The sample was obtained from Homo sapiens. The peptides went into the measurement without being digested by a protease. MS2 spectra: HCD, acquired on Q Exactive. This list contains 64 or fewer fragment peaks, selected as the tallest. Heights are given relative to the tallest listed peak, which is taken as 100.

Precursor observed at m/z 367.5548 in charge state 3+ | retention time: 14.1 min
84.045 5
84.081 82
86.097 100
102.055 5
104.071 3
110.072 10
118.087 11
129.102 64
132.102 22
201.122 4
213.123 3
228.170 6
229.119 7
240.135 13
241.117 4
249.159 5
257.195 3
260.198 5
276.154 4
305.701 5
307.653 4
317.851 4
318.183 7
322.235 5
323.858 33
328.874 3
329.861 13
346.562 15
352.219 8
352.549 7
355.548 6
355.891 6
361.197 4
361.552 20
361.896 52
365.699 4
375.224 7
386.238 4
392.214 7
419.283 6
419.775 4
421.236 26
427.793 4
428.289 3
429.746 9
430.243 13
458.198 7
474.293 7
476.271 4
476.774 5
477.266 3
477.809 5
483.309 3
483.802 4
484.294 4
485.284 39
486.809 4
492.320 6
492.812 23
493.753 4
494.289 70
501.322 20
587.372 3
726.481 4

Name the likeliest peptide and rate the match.
REGDRVKKL 90%

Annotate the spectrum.
84.045 [imm. E-H2O], 84.081 [imm. K-NH3], 86.097 [imm. L/I], 102.055 [imm. E], 132.102 [y1], 260.198 [y2], 307.653 [b5++], 322.235 [y5++], 361.552 [p-H2O+++], 421.236 [b7++], 458.198 [b4], 476.271 [b8-H2O++], 476.774 [b8-NH3++], 485.284 [b8++]

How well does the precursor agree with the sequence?
The mass error is -3.3 ppm, as the calculated m/z is 367.5560.